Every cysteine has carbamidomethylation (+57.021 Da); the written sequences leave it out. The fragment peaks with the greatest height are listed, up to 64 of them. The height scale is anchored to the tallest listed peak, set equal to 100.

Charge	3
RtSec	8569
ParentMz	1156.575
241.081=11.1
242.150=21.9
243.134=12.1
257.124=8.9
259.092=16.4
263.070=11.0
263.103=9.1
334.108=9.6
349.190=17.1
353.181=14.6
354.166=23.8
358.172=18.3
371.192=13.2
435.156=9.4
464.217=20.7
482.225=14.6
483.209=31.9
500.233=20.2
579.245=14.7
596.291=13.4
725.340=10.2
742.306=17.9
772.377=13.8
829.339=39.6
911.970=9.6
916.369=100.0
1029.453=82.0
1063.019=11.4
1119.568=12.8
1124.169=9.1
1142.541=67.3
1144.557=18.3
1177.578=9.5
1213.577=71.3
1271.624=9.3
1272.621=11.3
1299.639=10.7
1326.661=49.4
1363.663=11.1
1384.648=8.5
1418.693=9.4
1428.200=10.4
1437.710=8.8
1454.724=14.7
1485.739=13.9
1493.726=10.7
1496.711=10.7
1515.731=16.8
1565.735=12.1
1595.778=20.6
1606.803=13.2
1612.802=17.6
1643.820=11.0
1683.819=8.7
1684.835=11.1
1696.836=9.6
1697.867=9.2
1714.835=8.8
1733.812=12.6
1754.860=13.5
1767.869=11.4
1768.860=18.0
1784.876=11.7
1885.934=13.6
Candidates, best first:
  QLEELEGAGMLRGEVTATQQLALLSSYDDMAK - confident, 99%
Modified residues: none; Explained intensity: 78%; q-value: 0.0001; Neutral mass: 3466.703 Da
Ions assigned: 916.369 (y8); 1029.453 (y9); 1213.577 (y11); 1142.541 (y10); 1326.661 (y12); 829.339 (y7); 483.209 (b4-NH3); 354.166 (b3-NH3); 242.150 (b2); 464.217 (y4); 1595.778 (b15-NH3); 500.233 (b4); 358.172 (internal TQQ); 1768.860 (b17-NH3 13C); 742.306 (y6); 1612.802 (b15); 349.190 (y3); 259.092 (internal EE); 579.245 (y5); 1454.724 (y13); 353.181 (b3-H2O); 482.225 (b4-H2O); 1885.934 (b18); 1754.860 (y16); 596.291 (b5-NH3); 371.192 (b3); 243.134 (internal LE); 1565.735 (y14-NH3); 1784.876 (b17); 1063.019 (b20-NH3²⁺); 1767.869 (b17-NH3); 241.081 (internal EE-H2O); 1684.835 (y15 13C); 1363.663 (y26²⁺); 1496.711 (b14-NH3); 1299.639 (y24²⁺); 1428.200 (y27²⁺); 725.340 (b6-NH3); 1696.836 (b16-NH3); 257.124 (internal QQ); 1683.819 (y15)

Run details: The sample is from Sparus aurata. Conditions of this sample: material: liver; trial: overcrowding; time: 54 days. Cleavage enzyme: trypsin. Acquisition was done on Q Exactive.